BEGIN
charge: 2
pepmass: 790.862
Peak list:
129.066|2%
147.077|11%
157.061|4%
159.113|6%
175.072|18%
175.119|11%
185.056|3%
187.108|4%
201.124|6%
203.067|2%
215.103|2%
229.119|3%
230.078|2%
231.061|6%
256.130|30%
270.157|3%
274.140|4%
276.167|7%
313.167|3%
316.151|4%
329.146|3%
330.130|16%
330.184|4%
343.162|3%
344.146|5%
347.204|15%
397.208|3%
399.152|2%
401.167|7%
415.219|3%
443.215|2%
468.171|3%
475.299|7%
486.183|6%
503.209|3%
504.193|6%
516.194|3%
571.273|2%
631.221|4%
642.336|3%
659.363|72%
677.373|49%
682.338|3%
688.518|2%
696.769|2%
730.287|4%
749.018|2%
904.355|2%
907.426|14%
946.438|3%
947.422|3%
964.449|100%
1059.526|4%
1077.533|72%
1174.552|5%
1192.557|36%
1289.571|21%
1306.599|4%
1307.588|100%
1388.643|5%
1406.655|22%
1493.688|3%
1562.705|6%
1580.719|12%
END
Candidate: no peptide assigned

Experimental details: The sample is from Homo sapiens. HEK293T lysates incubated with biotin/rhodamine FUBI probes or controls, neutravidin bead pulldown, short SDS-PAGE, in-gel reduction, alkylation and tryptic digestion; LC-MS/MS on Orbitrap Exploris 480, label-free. Sample conditions: strain: HEK293T; material: cell lysate pulldown; extract: neutravidin affinity pulldown. Digestion: trypsin. The mass spectrometer was Orbitrap Exploris 480. Fragments with a clear isotope pattern were recalculated as singly charged ions.